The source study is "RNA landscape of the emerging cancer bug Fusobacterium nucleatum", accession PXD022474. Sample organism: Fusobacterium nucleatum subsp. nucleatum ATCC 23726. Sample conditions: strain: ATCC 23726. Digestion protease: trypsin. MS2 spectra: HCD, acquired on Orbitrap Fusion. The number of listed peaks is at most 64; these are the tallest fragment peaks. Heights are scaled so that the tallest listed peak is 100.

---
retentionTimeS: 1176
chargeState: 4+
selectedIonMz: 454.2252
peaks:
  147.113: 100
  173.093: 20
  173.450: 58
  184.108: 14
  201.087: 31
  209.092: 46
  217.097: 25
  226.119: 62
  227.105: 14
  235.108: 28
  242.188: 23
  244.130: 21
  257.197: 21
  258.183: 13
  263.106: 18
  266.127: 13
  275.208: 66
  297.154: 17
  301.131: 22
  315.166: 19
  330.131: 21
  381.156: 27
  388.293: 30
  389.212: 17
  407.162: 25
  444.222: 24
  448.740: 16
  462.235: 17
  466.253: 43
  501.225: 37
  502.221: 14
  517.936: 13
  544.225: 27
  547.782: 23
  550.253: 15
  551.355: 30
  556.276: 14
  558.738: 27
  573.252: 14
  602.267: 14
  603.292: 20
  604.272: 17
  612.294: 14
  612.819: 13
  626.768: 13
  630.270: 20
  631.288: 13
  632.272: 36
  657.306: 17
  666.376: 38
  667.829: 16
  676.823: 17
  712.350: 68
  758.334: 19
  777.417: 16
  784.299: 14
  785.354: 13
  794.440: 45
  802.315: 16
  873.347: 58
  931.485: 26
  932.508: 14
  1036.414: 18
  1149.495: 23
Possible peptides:
* FDKAEEYHQDYLKK (near certain)
Modifications: none; Calculated monoisotopic mass: 1812.8683 Da; Precursor error: +1.9 ppm; Protein match: Multifunctional fusion protein (msrB, D5RDT2); Residues: 314-327; Neutral mass: 1812.872 Da; Order taken from the database: none
Assignments: y1 (147.113) | y2 (275.208) | y3 (388.293) | y4 (551.355) | y5 (666.376) | y6 (794.440) | y7 (931.485) | y7^2+ (466.253) | y8^2+ (547.782) | y9^2+ (612.294) | y10^2+ (676.823) | y11^2+ (712.350) | y12^3+ (517.936) | y13^3+ (556.276) | b2 (263.106) | b4 (462.235) | b10^2+ (632.272) | y2-H2O (257.197) | y2-NH3 (258.183) | y6-NH3 (777.417) | y6-NH3^2+ (389.212) | y9-H2O^2+ (603.292) | y10-H2O^2+ (667.829) | b4-H2O (444.222) | b8-NH3^2+ (502.221) | a2 (235.108) | int. AE-CO (173.093) | int. AE (201.087) | int. LK (242.188) | int. DK (244.130) | int. HQ (266.127) | int. YH (301.131) | int. DKA (315.166) | int. AEE (330.131)